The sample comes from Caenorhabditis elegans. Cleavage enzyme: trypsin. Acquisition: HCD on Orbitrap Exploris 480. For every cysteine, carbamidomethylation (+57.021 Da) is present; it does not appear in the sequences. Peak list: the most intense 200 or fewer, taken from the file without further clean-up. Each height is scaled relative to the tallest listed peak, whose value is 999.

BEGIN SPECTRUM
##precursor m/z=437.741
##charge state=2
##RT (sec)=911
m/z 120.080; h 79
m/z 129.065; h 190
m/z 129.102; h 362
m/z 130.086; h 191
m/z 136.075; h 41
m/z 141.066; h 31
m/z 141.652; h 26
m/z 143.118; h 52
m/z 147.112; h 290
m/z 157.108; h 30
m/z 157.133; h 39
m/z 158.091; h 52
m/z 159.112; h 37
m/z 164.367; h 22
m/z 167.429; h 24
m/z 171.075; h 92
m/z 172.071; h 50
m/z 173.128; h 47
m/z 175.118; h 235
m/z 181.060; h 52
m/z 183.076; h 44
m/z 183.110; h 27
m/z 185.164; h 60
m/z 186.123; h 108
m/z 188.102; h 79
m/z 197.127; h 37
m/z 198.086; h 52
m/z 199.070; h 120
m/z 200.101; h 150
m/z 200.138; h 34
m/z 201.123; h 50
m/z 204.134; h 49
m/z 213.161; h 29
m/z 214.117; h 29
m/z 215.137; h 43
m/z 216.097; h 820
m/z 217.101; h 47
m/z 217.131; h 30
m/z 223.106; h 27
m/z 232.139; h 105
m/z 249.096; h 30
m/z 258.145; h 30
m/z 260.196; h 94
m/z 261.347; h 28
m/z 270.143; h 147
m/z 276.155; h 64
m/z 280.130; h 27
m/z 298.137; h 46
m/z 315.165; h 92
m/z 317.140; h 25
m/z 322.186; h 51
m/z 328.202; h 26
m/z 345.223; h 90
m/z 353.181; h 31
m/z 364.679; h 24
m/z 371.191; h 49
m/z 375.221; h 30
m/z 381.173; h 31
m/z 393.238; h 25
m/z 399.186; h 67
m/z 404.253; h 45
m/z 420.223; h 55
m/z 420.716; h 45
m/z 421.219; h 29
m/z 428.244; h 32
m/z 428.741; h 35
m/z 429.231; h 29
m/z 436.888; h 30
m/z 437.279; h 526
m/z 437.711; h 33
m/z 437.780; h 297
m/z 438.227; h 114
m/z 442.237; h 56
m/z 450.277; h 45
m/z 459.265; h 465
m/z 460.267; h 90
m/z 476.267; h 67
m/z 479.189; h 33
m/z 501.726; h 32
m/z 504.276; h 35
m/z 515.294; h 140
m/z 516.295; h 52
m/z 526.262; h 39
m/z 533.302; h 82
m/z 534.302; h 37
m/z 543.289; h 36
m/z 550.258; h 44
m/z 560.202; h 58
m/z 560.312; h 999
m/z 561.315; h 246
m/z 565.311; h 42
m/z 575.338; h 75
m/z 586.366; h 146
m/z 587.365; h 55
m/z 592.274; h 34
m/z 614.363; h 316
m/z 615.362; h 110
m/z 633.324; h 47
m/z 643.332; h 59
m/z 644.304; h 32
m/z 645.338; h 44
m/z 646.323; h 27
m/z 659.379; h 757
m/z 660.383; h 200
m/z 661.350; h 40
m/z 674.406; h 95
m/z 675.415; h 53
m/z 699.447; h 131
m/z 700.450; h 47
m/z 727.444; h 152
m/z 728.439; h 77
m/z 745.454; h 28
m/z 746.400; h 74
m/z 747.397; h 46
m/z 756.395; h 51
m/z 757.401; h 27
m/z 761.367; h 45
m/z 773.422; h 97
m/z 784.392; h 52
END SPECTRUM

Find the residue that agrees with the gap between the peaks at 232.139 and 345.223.
The gap comes to 113.084. The residue that fits is leucine or isoleucine (L/I), residue mass 113.084.

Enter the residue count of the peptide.
8 residues long.

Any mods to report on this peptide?
No, none.

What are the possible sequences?
#1 TNVTNIGR, 99%

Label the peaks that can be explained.
157.108 is y1-18, 158.091 is y1-17, 173.128 is int VT-28, 175.118 is y1, 183.110 is int VT-18, 186.123 is int NV-28, 188.102 is a2, 198.086 is b2-18, 199.070 is b2-17, 201.123 is int VT, 214.117 is int NV, 216.097 is b2, 217.101 is b2 isotope, 232.139 is y2, 298.137 is b3-17, 315.165 is b3, 345.223 is y3, 399.186 is b4-17, 428.244 is int VTNI, 442.237 is y4-17, 459.265 is y4, 460.267 is y4 isotope, 543.289 is y5-17, 560.312 is y5, 561.315 is y5 isotope, 643.332 is b6, 659.379 is y6, 660.383 is y6 isotope, 756.395 is y7-17, 757.401 is y7-17 isotope, 773.422 is y7

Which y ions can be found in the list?
y1, y2, y3, y4, y5, y6 and y7.

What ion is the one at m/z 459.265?
The signal at m/z 459.265 corresponds to y4, namely the last 4 residues (NIGR), charge 1+.

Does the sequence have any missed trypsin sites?
Missed cleavages: none.

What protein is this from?
Clc-like protein (nsy-4, Q9N419), residues 234 to 241.